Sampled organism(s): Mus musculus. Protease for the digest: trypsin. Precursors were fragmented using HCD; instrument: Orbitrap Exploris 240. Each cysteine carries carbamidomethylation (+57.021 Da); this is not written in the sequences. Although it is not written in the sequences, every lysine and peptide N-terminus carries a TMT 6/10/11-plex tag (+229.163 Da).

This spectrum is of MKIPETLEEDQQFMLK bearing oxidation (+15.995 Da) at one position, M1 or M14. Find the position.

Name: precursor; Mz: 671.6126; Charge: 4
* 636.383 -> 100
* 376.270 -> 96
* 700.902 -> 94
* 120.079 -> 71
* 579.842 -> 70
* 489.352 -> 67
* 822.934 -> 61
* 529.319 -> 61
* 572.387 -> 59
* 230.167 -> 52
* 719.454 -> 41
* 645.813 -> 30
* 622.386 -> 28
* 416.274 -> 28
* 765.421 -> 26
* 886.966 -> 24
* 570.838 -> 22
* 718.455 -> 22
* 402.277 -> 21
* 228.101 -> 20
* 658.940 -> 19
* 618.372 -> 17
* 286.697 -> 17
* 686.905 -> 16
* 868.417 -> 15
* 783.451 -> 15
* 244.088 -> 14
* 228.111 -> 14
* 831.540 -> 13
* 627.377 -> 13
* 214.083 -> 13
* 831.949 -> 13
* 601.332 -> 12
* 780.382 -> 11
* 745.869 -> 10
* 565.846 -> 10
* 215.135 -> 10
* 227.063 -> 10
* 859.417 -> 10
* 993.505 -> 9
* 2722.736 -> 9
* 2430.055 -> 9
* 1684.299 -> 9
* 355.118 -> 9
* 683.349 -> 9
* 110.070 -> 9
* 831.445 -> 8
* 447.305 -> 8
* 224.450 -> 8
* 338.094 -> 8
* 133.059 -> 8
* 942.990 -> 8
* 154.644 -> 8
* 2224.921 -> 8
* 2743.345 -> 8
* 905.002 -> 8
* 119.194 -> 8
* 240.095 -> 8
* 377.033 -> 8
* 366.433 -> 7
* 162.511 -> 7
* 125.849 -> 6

Placement on M14 fits b6++ at 579.842, y3 at 636.383 and b8++ at 700.902; placement on M1 does not. The location is M14: MKIPETLEEDQQFM(ox)LK.

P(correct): 99%
Identified fragments: y3 at 636.383, y1 at 376.270, b8++ at 700.902, F immonium at 120.079, b6++ at 579.842, y2 at 489.352, b10++ at 822.934, b5++ at 529.319, y3-CH4SO at 572.387, intact tag at 230.167, y4-CH4SO at 719.454, b3++ at 416.274, b9++ at 765.421, b11++ at 886.966, b6-H2O++ at 570.838, b2 at 718.455, y3-H2O at 618.372, y4 at 783.451, int. DQ at 244.088, b3 at 831.540, b7-H2O++ at 627.377, int. TL at 215.135